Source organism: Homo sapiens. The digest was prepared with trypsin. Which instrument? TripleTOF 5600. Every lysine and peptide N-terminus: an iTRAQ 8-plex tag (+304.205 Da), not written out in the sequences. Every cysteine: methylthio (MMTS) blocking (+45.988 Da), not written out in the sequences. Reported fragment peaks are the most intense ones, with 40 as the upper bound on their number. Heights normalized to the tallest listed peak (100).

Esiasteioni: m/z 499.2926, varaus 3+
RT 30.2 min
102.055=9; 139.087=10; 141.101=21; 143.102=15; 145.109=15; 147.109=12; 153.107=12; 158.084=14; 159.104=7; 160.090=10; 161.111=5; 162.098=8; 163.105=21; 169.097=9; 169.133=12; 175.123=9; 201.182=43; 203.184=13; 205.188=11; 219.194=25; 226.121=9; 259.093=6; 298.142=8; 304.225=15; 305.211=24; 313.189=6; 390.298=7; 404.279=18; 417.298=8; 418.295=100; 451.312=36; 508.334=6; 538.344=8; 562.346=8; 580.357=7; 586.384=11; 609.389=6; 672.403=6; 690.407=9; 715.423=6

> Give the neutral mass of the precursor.
1494.856 Da [(m/z − 1.00728) × 3].

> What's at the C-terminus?
Lysine, K.

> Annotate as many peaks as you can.
immonium E at 102.055, intact tag at 305.211, a1 at 390.298, b1 at 418.295, y1 at 451.312, y2-H2O at 562.346, y2 at 580.357, b3 at 586.384, b4 at 715.423

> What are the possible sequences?
LPAESNEK, very strong, 99%

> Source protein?
Oxysterol-binding protein 1 (OSBP, P22059), residues 247 to 254.

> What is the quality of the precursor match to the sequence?
m/z calculated: 499.2907. Resulting error: +3.8 ppm.

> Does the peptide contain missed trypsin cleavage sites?
It has none.